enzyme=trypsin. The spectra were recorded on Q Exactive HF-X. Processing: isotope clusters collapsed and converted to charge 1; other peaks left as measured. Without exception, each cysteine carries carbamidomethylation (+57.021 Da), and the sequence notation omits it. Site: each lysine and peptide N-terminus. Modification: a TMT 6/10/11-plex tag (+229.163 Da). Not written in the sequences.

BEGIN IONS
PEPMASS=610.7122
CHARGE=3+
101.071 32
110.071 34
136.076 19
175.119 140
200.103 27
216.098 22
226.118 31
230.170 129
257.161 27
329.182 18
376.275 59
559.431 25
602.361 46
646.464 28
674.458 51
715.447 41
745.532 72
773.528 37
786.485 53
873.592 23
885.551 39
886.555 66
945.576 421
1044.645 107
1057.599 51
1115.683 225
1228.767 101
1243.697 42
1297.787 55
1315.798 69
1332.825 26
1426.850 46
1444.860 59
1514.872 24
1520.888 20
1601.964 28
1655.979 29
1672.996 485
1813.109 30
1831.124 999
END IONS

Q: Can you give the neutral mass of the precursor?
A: The m/z less the proton mass (1.00728), all multiplied by 3, is 1829.115 Da.

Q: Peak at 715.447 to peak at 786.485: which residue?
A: The spacing comes out at 71.038. That corresponds to alanine (A), residue mass 71.037.

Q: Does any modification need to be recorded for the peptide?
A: No.

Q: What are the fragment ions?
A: y(1) = 175.12; y(5) = 602.36; y(6) = 715.45; y(7) = 786.49; y(8) = 885.55; y(10) = 1057.60; y(12) = 1243.70; b(2) = 674.46; b(3) = 773.53; b(5) = 945.58; b(6) = 1044.65; b(7) = 1115.68; b(8) = 1228.77; b(9) = 1315.80; y(2)-NH3 = 257.16; b(9)-H2O = 1297.79; a(1) = 559.43; a(2) = 646.46; a(3) = 745.53; int(SQ) = 216.10; int(LSQ) = 329.18; imm Q = 101.07; tag ion = 230.17

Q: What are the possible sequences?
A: KSVGDVALSQIVR
Match confidence: very strong
Alternatives: -